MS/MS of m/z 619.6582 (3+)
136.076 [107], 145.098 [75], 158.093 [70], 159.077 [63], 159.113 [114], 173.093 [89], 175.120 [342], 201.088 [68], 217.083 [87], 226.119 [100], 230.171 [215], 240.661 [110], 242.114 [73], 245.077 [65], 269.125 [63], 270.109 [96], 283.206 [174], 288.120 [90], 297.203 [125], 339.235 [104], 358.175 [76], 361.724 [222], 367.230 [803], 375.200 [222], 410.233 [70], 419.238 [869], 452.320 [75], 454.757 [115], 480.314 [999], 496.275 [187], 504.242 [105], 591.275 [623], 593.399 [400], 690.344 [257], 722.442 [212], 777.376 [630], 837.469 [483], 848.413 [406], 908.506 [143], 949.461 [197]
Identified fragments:
| m/z | ion |
|---|---|
| 145.098 | internal AT-CO |
| 158.093 | y1-NH3 |
| 159.077 | internal AS |
| 173.093 | internal AT |
| 175.120 | y1 |
| 201.088 | internal EA |
| 217.083 | internal SE |
| 230.171 | tag ion |
| 240.661 | b2 2+ |
| 245.077 | internal EN[Deamidated] |
| 270.109 | internal N[Deamidated]AT-H2O |
| 288.120 | internal N[Deamidated]AT |
| 297.203 | b3 2+ |
| 339.235 | a1 |
| 358.175 | y3-NH3 |
| 361.724 | b4 2+ |
| 367.230 | b1 |
| 375.200 | y3 |
| 410.233 | b5-H2O 2+ |
| 419.238 | b5 2+ |
| 452.320 | a2 |
| 454.757 | b6 2+ |
| 480.314 | b2 |
| 496.275 | b7-H2O 2+ |
| 504.242 | y4 |
| 591.275 | y5 |
| 593.399 | b3 |
| 690.344 | y6 |
| 722.442 | b4 |
| 777.376 | y7 |
| 837.469 | b5 |
| 848.413 | y8 |
| 908.506 | b6 |
| 949.461 | y9 |
Rank 1: [TMT6plex]-HLLEN[Deamidated]ATASVSEAER
Match confidence: almost certain
Alternative assignments: none in contention
PTMs: a TMT 6/10/11-plex tag on the N-terminus and deamidation on N5 | Chemical formula: C75[13C]4H130N21[15N]O29 | Precursor error: +2.6 ppm | Share of listed intensity explained: 93% | Protein: Endothelin-converting enzyme 1 (Ece1, Q4PZA2) | Neutral mass: 1855.953 Da | Residues whose order the peaks leave open: A13-E14

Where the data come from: The sample is from Mus musculus. Islet proteins digested, TMT labeled, sequential TiO2 enrichment of phosphopeptides and formerly sialylated N-linked glycopeptides; LC-MS/MS on Orbitrap Fusion Lumos and Q Exactive HF. Recorded for this sample: strain: C57BL/6J; material: pancreatic islets.